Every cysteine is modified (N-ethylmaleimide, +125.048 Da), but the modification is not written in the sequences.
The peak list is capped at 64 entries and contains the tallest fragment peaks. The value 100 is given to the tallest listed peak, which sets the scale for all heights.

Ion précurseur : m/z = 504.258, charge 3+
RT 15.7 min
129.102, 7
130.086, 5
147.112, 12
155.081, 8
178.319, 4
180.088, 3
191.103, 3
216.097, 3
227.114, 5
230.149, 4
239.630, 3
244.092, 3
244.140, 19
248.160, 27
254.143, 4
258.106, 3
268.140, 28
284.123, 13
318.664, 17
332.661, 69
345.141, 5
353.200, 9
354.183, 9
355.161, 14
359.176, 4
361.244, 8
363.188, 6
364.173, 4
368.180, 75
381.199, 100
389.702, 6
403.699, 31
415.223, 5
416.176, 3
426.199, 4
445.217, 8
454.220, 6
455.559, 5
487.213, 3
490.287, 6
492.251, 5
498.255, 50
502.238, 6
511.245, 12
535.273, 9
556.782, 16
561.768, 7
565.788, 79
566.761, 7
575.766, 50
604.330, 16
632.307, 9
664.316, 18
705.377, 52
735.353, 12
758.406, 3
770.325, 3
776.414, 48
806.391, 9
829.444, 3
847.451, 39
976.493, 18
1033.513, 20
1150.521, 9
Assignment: SRHPGEAATNEITK
Certainty: 99%
PTMs: none
Chemical formula: C62H103N21O23
Monoisotopic mass: 1509.7536 Da
Matched intensity: 94%
Cleavages seen: 12 of 13
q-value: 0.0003
Precursor neutral mass: 1509.752 Da
Order taken from the database: S1-R2
Fragment annotation:
147.112 → y(1)
248.160 → y(2)
361.244 → y(3)
490.287 → y(4)
604.330 → y(5)
705.377 → y(6)
776.414 → y(7)
847.451 → y(8)
976.493 → y(9)
1033.513 → y(10)
565.788 → y(11) 2+
244.140 → b(2)
381.199 → b(3)
191.103 → b(3) 2+
239.630 → b(4) 2+
535.273 → b(5)
268.140 → b(5) 2+
664.316 → b(6)
332.661 → b(6) 2+
735.353 → b(7)
368.180 → b(7) 2+
806.391 → b(8)
403.699 → b(8) 2+
454.220 → b(9) 2+
511.245 → b(10) 2+
1150.521 → b(11)
575.766 → b(11) 2+
632.307 → b(12) 2+
129.102 → y(1)-H2O
130.086 → y(1)-NH3
230.149 → y(2)-H2O
758.406 → y(7)-H2O
829.444 → y(8)-H2O
415.223 → y(8)-H2O 2+
556.782 → y(11)-H2O 2+
227.114 → b(2)-NH3
363.188 → b(3)-H2O
364.173 → b(3)-NH3
359.176 → b(7)-H2O 2+
445.217 → b(9)-H2O 2+
502.238 → b(10)-H2O 2+
566.761 → b(11)-H2O 2+
353.200 → a(3)
498.255 → p-H2O 3+
155.081 → int. PG
216.097 → int. TN
244.092 → int. NE
258.106 → int. GEA
284.123 → int. PGE
345.141 → int. TNE
355.161 → int. PGEA
416.176 → int. ATNE
426.199 → int. PGEAA

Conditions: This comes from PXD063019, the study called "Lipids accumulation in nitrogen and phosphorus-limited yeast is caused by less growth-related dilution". The study covers Yarrowia lipolytica and Rhodotorula toruloides. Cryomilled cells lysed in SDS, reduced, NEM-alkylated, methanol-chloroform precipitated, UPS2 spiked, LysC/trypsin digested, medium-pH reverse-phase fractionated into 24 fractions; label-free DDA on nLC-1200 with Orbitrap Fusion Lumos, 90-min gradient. Sample conditions: strain: IFO0880; material: cells; method: label-free data-dependent acquisition, Orbitrap Fusion Lumos. The peptides result from digestion with trypsin. Ions fragmented via HCD.